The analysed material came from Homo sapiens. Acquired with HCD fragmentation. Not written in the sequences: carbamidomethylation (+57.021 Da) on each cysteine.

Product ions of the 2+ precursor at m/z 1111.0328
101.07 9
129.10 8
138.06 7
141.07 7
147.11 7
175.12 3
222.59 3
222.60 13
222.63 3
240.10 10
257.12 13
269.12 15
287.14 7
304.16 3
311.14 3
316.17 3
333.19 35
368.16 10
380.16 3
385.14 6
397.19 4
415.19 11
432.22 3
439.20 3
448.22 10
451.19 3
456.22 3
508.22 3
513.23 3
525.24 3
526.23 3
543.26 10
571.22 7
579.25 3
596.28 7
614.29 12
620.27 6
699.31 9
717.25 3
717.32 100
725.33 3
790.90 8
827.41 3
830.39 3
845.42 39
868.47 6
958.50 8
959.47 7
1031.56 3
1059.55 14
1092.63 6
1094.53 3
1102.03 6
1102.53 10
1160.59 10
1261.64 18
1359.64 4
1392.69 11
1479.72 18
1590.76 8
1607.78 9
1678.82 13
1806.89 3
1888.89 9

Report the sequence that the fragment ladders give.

With m/z 1111.0328 and charge 2+, the precursor has a neutral mass of 2220.051 Da.

The y-ion series, read from the C-terminus, with a start of 19.018 (water plus a proton):
y1 147.11: +128.09 = K
y2 333.19: +186.08 = W
y3 448.22: +115.03 = D
y5 620.27: +172.05 = possibly D + G (order not shown)
y6 717.32: +97.05 = P
y7 845.42: +128.10 = K
y8 958.50: +113.08 = L/I
y9 1059.55: +101.05 = T
y10 1160.59: +101.04 = T
y11 1261.64: +101.05 = T
y12 1392.69: +131.05 = M
y13 1479.72: +87.03 = S
y14 1607.78: +128.06 = Q
y15 1678.82: +71.04 = A
y16 1806.89: +128.07 = Q
MH+ minus the last y ion: 414.17 = an unread stretch

b series, N-terminal residue first, counted from a proton (1.007):
b? 287.14: +286.13 = an unread stretch
b? 415.19: +128.05 = Q
b? 543.26: +128.07 = Q
b? 614.29: +71.03 = A
b? 1888.89: +1274.60 = an unread stretch
How far from the last b ion to MH+ minus water? 314.16 = possibly K + W, or Q + W (order not shown)

These singly charged ions give only part of the sequence: (286.13 Da)QQAQSMTTTLKP(172.05 Da)DWK. Mass does not tell L from I, so L stands for either.

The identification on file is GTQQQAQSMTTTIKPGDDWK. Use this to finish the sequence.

286.13 Da is GTQ, whose residues add up to 286.128.
172.05 Da is GD, whose residues add up to 172.048.
The whole peptide comes to 2220.048 Da, against 2220.051 measured.

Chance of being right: 99%
Matched peaks: 101.07 is imm(Q), 129.10 is y1-H2O, 141.07 is b2-H2O, 147.11 is y1, 257.12 is int. QQ, 269.12 is b3-H2O, 287.14 is b3, 316.17 is y2-NH3, 333.19 is y2, 385.14 is int. PGDD, 397.19 is b4-H2O, 415.19 is b4, 448.22 is y3, 456.22 is int. QQQA, 525.24 is b5-H2O, 526.23 is b5-NH3, 543.26 is b5, 571.22 is int. PGDDW, 596.28 is b6-H2O, 614.29 is b6, 620.27 is y5, 699.31 is y6-H2O, 717.32 is y6, 725.33 is b7-NH3, 827.41 is y7-H2O, 845.42 is y7, 958.50 is y8, 959.47 is y17-NH3^2+, 1059.55 is y9, 1102.03 is precursor-H2O^2+, 1102.53 is precursor-NH3^2+, 1160.59 is y10, 1261.64 is y11, 1359.64 is b13-NH3, 1392.69 is y12, 1479.72 is y13, 1590.76 is y14-NH3, 1607.78 is y14, 1678.82 is y15, 1806.89 is y16, 1888.89 is b18